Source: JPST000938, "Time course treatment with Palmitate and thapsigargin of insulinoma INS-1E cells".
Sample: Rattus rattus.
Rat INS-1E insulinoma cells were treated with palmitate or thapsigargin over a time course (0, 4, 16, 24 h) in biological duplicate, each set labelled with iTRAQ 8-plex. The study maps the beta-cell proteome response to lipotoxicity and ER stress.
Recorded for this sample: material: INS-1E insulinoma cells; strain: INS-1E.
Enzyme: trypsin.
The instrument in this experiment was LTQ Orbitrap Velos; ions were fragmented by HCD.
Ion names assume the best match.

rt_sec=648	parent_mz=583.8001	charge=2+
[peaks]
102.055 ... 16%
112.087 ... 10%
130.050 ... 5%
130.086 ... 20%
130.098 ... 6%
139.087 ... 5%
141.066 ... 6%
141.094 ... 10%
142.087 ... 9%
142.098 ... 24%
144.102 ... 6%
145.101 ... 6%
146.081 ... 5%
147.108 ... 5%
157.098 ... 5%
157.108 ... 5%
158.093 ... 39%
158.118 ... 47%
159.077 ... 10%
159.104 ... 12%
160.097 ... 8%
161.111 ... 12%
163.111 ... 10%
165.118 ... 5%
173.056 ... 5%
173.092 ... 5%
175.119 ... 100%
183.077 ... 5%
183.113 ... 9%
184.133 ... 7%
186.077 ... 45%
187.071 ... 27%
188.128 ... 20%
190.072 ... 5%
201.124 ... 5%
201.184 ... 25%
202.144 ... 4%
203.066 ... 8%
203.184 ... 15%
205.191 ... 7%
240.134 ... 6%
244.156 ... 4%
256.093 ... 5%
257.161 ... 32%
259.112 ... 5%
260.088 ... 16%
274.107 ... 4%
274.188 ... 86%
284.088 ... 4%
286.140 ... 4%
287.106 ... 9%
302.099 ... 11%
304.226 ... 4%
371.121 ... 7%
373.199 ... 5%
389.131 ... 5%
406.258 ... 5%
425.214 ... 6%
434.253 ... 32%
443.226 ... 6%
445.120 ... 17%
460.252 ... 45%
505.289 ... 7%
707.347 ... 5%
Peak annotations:
  175.119 y1
  274.188 y2
  460.252 y4
  434.253 b1
  505.289 b2
  707.347 b4
  157.108 y1-H2O
  158.093 y1-NH3
  257.161 y2-NH3
  443.226 y4-NH3
  406.258 a1
  256.093 internal-ASD-H2O
  260.088 internal-SDG
  274.107 internal-ASD
  284.088 internal-DGE-H2O
  286.140 internal-GEV
  302.099 internal-DGE
  389.131 internal-SDGE
  102.055 E immonium
  112.087 R-NH3 immonium
Possible sequences:
* (itraq8)-EASDGEVR (99%)
PTMs: an iTRAQ 8-plex tag on the N-terminus
Molecular formula: C40[13C]7H79N14[15N]O19
Intensity explained: 48%
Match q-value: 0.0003
From protein: DnaJ heat shock protein family (Hsp40) member C9 (Dnajc9, A0ABK0KXH0)
Residues: 25-32